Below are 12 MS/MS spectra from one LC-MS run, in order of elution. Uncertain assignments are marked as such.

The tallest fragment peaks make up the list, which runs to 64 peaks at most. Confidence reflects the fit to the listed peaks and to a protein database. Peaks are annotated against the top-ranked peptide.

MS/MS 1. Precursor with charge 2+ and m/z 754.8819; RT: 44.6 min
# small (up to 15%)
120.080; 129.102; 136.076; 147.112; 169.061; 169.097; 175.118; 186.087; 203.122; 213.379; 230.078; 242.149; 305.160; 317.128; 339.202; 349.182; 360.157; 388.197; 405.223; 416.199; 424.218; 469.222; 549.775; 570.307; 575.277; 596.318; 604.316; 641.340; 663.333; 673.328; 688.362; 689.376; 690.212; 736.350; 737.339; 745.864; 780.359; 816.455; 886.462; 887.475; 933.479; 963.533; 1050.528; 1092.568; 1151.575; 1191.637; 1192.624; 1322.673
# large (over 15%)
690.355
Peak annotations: imm F (120.080), b2-NH3 (169.061), y1 (175.118), b2 (186.087), b3 (317.128), y3 (349.182), internal MVE (360.157), a4 (388.197), b4 (416.199), y5 (575.277), y10²⁺ (596.318), y6 (688.362), prec-NH3²⁺ (745.864), y7 (816.455), b8 (933.479), y8 (963.533), y9 (1092.568), y10 (1191.637), y11 (1322.673)
Peptide call: GQMVEFKIPESSR with an M+1 precursor (almost certain, 99%)
Formula: C65H106N18O21S
Share of listed intensity explained: 31%
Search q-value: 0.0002
Order not fixed by the main ion series: G1-Q2, P9-E10

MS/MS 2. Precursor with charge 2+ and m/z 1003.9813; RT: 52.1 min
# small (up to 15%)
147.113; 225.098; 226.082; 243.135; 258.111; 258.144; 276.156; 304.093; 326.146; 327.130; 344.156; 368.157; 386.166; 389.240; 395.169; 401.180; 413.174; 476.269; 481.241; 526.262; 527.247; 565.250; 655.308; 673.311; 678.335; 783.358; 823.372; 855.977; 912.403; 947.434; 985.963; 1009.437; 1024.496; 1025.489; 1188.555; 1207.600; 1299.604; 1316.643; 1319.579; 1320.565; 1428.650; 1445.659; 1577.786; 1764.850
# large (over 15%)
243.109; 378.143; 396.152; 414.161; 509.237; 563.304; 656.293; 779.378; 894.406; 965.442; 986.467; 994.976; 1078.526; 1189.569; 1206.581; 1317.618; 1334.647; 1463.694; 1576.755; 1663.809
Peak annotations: y1 (147.113), b2-H2O (225.098), b2-NH3 (226.082), b2 (243.109), internal LE (243.135), internal EQ (258.111), y2-H2O (258.144), y2 (276.156), b3-H2O (326.146), b3-NH3 (327.130), b3 (344.156), internal EQQ-H2O (368.157), internal EQQ (386.166), y3 (389.240), b4-H2O (413.174), b4-NH3 (414.161), y4 (476.269), b5-H2O (526.262), b5-NH3 (527.247), y5 (563.304), b6-H2O (655.308), b6-NH3 (656.293), b6 (673.311), y6 (678.335), y7 (779.378), b7-H2O (783.358), y8 (894.406), b8-NH3 (912.403), y9-H2O (947.434), y9 (965.442), prec-H2O²⁺ (994.976), b9-NH3 (1025.489), y10 (1078.526), y11-NH3 (1189.569), y11 (1206.581), y12-H2O (1316.643), y12-NH3 (1317.618), y12 (1334.647), y13 (1463.694), y15 (1663.809), y16 (1764.850)
Peptide call: QNTSLEQQIADTDSSLEK (almost certain, 99%)
Formula: C81H135N23O36
Precursor error: +2.0 ppm
Share of listed intensity explained: 75%
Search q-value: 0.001
Order not fixed by the main ion series: Q1-N2, S4-L5

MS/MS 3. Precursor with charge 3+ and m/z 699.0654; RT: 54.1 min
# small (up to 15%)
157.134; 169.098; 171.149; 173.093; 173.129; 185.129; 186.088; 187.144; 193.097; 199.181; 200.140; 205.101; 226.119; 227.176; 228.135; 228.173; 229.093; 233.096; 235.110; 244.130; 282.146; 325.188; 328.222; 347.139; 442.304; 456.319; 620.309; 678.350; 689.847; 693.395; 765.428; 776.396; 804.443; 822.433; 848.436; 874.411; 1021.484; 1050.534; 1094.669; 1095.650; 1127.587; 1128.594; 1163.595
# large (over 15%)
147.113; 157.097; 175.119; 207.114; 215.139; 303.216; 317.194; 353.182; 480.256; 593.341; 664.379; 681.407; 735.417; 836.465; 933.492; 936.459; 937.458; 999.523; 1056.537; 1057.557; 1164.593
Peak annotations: internal AI-CO (157.134), internal PA (169.098), internal TA (173.093), y1 (175.119), internal AI (185.129), internal TL-CO (187.144), internal LI-CO (199.181), internal YA-CO (207.114), internal TL (215.139), internal GPA (226.119), internal LI (227.176), b2 (228.173), internal YA (235.110), internal TAA (244.130), y3 (317.194), internal TLI (328.222), b4 (442.304), internal KTLI (456.319), y4 (480.256), y5 (593.341), y6 (664.379), y7 (735.417), y8 (836.465), y9 (999.523), b12 (1094.669), y11 (1127.587), y11 isotope (1128.594)
Peptide call: VKTLIIGSGPAGYTAAIYAAR with an M+2 precursor (almost certain, 99%)
Formula: C96H157N25O27
Share of listed intensity explained: 57%
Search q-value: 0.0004
Order not fixed by the main ion series: V1-K2, T3-L4, I5-P10, A11-G12

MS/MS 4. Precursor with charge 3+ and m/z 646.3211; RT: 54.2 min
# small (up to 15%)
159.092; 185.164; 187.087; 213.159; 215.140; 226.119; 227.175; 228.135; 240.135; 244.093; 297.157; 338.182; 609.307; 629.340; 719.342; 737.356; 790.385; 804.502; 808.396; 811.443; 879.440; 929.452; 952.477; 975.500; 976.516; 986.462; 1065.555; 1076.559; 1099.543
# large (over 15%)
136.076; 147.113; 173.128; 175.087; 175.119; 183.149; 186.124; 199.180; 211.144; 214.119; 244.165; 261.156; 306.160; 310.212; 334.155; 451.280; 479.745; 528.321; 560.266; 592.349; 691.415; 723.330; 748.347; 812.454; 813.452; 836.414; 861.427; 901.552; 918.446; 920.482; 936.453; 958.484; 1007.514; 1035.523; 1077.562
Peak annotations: imm Y (136.076), y1 (147.113), imm W (159.092), y4-H2O²⁺ (214.119), y2 (244.165), y5 (560.266), y6 (723.330), b13-NH3²⁺ (737.356), y7 (836.414), b9 (986.462), b10 (1099.543)
Peptide call: LKWGEEADGLIYDNSPK with an M+2 precursor (highly likely, 90%)
Formula: C87H131N21O29
Share of listed intensity explained: 15%
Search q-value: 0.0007
Order not fixed by the main ion series: L1-G9, D13-S15

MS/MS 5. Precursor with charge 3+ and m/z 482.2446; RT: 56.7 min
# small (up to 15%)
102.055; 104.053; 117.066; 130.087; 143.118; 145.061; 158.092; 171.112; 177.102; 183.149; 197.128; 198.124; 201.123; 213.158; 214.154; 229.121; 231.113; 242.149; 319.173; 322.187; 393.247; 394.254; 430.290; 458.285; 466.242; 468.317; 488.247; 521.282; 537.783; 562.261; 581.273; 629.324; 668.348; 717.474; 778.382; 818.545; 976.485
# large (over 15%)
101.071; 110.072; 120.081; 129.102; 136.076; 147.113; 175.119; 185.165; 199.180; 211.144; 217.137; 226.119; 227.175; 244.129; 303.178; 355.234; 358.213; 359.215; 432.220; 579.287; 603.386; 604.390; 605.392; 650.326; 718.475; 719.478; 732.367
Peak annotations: imm M (104.053), imm H (110.072), imm F (120.081), y1-H2O (129.102), y1-NH3 (130.087), y1 (147.113), b6 (521.282), y5 (629.324), b7 (668.348)
Peptide call: HGVGLGFM(+15.99)SFFTK with an M+1 precursor (about even, 45%); alternatively LVWDAGIQDNWK (less likely, 5%)
The evidence is split between these peptides.

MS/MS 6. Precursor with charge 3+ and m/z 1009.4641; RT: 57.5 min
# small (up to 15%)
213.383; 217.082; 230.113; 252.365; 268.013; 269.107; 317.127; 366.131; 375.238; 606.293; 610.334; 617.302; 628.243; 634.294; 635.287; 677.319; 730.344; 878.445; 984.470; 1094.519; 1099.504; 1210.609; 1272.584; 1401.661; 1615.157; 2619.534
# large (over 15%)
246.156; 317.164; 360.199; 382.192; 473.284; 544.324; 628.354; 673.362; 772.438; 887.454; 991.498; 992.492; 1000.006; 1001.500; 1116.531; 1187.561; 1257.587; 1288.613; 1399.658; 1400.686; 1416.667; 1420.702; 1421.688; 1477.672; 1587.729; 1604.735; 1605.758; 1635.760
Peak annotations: internal DT (217.082), internal QT (230.113), y2 (246.156), internal GMQ (317.127), b3 (317.164), y3 (360.199), internal SYD (366.131), y4 (473.284), y5 (544.324), b6-H2O (610.334), b6 (628.354), y6 (673.362), internal PTISYD (677.319), y7 (772.438), b8 (878.445), y8 (887.454), y9-NH3 (984.470), y9 (1001.500), b10 (1094.519), y10-NH3 (1099.504), y10 (1116.531), y11 (1187.561), b11 (1257.587), y12 (1288.613), y13-NH3 (1399.658), y13 (1416.667), b13 (1477.672), y15 (1604.735)
Peptide call: MGKPTISYDTYYGMQTADNDVEALNAR with an M+2 precursor (almost certain, 99%)
Formula: C129H198N34O46S2
Share of listed intensity explained: 69%
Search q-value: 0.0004
Order not fixed by the main ion series: M1-K3, P4-I6, S7-Y8, D9-T10, A26-R27

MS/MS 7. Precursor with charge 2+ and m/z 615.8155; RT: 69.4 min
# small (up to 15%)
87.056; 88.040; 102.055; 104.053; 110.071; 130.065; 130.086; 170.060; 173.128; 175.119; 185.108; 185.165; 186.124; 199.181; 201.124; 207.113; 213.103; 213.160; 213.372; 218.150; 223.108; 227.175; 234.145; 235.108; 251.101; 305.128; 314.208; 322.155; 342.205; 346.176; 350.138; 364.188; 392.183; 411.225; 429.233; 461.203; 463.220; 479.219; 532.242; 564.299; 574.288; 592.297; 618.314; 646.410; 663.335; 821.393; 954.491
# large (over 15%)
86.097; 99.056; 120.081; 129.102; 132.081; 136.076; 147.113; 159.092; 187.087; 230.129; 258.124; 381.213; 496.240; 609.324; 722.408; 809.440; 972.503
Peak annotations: imm L/I (86.097), imm D (88.040), y1-H2O (129.102), y1-NH3 (130.086), imm Y (136.076), y1 (147.113), imm W (159.092), internal LL-CO (199.181), y2-NH3 (201.124), internal YA-CO (207.113), y2 (218.150), internal YS-CO (223.108), internal LL (227.175), a2 (230.129), internal YA (235.108), internal YS (251.101), b2 (258.124), internal SLL (314.208), internal LLD (342.205), y3-NH3 (364.188), y3 (381.213), internal LDY (392.183), internal SLLD (429.233), internal LDYA (463.220), y4-NH3 (479.219), y4 (496.240), y5-NH3 (592.297), y5 (609.324), y6 (722.408), y7 (809.440), y8-H2O (954.491), y8 (972.503)
Peptide call: AWYSLLDYAK with an M+1 precursor (almost certain, 99%)
Formula: C60H84N12O16
Share of listed intensity explained: 64%
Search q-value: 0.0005
Order not fixed by the main ion series: A1-W2

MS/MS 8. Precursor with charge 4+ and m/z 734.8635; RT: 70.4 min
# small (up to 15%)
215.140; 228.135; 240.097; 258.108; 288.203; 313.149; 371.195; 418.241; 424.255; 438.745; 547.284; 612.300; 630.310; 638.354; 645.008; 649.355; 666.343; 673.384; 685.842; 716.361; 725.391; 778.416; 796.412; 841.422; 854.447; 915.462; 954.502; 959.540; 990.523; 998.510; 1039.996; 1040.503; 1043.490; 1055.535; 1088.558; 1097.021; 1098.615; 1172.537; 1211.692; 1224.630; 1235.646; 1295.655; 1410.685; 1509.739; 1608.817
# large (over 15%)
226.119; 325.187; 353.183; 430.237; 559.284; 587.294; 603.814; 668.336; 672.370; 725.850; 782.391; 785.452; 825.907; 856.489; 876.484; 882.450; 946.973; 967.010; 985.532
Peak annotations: b3-H2O (226.119), internal IN (228.135), internal QE-H2O (240.097), internal QE (258.108), b4-H2O (313.149), y4 (418.241), y5 (547.284), y10²⁺ (603.814), b7-H2O (612.300), b7 (630.310), y11²⁺ (668.336), y12²⁺ (725.850), y13²⁺ (782.391), y14²⁺ (825.907), y15²⁺ (882.450), y16²⁺ (946.973), y18²⁺ (1039.996), y18²⁺ isotope (1040.503), y19²⁺ (1097.021), b12 (1172.537)
Peptide call: VGSSVAEINGEEISIDEFRQEVETAAR with an M+1 precursor (almost certain, 98%)
Formula: C123H199N35O48
Share of listed intensity explained: 44%
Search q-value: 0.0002
Order not fixed by the main ion series: V1-E7, G10-E11, F18-V22, T24-R27

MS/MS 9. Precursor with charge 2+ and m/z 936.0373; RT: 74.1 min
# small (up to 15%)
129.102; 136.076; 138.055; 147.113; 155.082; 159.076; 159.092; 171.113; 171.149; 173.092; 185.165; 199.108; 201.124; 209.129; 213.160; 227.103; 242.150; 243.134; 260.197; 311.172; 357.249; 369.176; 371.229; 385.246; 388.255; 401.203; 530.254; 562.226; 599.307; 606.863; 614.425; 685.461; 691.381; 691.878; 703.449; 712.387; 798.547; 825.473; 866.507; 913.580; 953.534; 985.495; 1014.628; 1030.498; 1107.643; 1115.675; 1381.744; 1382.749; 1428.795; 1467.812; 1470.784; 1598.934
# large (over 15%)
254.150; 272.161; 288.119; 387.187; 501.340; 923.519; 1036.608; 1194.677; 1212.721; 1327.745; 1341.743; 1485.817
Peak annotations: y1-H2O (129.102), y1 (147.113), b2-H2O (155.082), internal GT (159.076), internal IG (171.113), b2 (173.092), internal VI-CO (185.165), internal PT (199.108), internal TV (201.124), internal VI (213.160), internal LQ (242.150), b3-H2O (254.150), y2 (260.197), b3 (272.161), a4 (357.249), y3-NH3 (371.229), b4 (385.246), internal IGTD (387.187), y3 (388.255), internal TDLA (401.203), y4 (501.340), internal PTTDLA (599.307), y11²⁺ (606.863), y5 (614.425), y6 (685.461), y7 (798.547), y8 (913.580), y9 (1014.628), y10 (1115.675), y11 (1212.721), y12 (1327.745), y13 (1428.795), y14-H2O (1467.812), y14 (1485.817)
Peptide call: ATVIGTDPTTDLALLQIK with an M+1 precursor (almost certain, 99%)
Formula: C83H144N20O28
Share of listed intensity explained: 63%
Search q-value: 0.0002
Order not fixed by the main ion series: A1-T2

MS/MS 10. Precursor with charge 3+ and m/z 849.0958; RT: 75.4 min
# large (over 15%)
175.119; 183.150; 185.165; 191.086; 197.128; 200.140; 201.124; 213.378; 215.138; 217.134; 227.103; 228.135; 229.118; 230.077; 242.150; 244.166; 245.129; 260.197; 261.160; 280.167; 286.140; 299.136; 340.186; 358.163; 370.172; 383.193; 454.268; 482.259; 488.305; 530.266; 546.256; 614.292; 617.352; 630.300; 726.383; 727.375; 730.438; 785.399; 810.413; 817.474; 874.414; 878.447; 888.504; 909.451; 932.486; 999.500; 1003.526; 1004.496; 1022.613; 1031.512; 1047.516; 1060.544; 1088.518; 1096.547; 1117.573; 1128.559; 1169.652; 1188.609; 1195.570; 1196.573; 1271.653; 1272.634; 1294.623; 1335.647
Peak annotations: internal GGD (230.077), y2 (260.197), b3 (286.140), internal PSN (299.136), internal LED (358.163), internal PSNA (370.172), b4 (383.193), a5 (454.268), b5 (482.259), y4 (488.305), internal PFPSNA (614.292), y5 (617.352), b7 (726.383), y6 (730.438), y7 (817.474), y8 (888.504), y18²⁺ (909.451), y9 (1003.526), y20²⁺ (1031.512), y10 (1060.544), y11 (1117.573), y12 (1188.609), y13-CH4SO (1271.653), y13 (1335.647)
Peptide call: GVEPVPFPSNAIM(+15.99)AGGDASLEDLIK with an M+2 precursor (almost certain, 99%)
Formula: C112H179N27O38S
Share of listed intensity explained: 48%
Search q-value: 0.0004
Order not fixed by the main ion series: G1-E3, P6-F7, P8-I12, D22-L23, I24-K25

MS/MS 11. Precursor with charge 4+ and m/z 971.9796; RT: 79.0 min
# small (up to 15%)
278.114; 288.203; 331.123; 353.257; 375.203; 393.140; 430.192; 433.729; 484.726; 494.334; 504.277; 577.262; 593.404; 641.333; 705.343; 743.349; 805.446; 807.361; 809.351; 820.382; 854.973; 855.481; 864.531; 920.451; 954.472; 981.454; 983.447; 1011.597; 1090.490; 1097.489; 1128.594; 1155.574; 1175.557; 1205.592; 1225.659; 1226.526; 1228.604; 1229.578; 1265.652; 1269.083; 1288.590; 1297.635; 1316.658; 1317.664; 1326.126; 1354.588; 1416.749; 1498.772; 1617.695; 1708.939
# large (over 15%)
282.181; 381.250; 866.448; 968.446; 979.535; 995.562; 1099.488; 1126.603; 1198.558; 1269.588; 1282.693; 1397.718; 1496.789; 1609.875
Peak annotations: internal YN (278.114), internal PAI (282.181), y2 (288.203), internal SQD (331.123), internal PAIV (381.250), internal DYN (393.140), b4 (430.192), y7²⁺ (433.729), internal PAIVL (494.334), y4 (504.277), b5 (577.262), internal PAIVLV (593.404), y5 (641.333), y14²⁺ (805.446), b7 (820.382), y15²⁺ (854.973), y15²⁺ isotope (855.481), y7 (866.448), y8 (979.535), b8 (983.447), y18²⁺ (995.562), b9 (1097.489), y9 (1126.603), y10 (1225.659), b10 (1226.526), y22²⁺ (1265.652), y11 (1282.693), b11 (1354.588), y12 (1397.718), y13 (1496.789), y14 (1609.875), y15 (1708.939)
Peptide call: VSQDFKDYNEQYN(+0.98)DFPAIVLVDGVFIPQHSEIR with an M+1 precursor (about even, 55%); alternatively VSQDFKDYNEQYNDFPAIVLVDGVFIPQHSEIR with an M+2 precursor (less likely, 35%)
The extra dalton could be deamidation or an isotope peak.

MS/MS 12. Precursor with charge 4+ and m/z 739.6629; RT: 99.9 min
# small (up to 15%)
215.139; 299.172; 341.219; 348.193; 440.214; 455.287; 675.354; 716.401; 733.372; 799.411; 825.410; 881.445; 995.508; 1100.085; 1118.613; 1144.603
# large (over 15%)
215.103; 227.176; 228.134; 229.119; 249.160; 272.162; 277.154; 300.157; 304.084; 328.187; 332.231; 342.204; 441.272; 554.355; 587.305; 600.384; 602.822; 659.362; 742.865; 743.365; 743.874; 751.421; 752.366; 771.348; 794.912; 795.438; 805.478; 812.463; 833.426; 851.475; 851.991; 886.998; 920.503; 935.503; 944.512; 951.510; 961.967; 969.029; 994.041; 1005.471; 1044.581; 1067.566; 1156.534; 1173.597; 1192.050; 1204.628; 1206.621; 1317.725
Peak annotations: b2 (215.103), internal TI (215.139), internal IL (227.176), internal LN (228.134), internal DI (229.119), internal ALS (272.162), internal LNA (299.172), internal DAL (300.157), b3 (328.187), y3 (332.231), internal LLN (341.219), internal DIL (342.204), b4 (441.272), internal DILL (455.287), b5 (554.355), y11²⁺ (602.822), y12²⁺ (659.362), y14²⁺ (751.421), y8 (805.478), y16²⁺ (851.475), y17²⁺ (886.998), y9 (920.503), y18-H2O²⁺ (935.503), b18²⁺ (944.512), b9-NH3 (951.510), y19²⁺ (994.041), y20²⁺ (1044.581), y10 (1067.566), y21-NH3²⁺ (1100.085), y11 (1204.628), y12 (1317.725)
Peptide call: VDILLNAQTVDALSALIHFDSATTIGKK with an M+1 precursor (highly likely, 90%)
Formula: C132H220N34O42
Share of listed intensity explained: 54%
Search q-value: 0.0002
Order not fixed by the main ion series: V1-D2, N6-Q8, V10-D11, L13-S14, A15-L16, S21-I25, G26-K28

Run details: The sample was prepared from Maribacter sp. MAR_2009_72. Cleavage enzyme: trypsin. The instrument in this experiment was Q Exactive HF; ions were fragmented by HCD.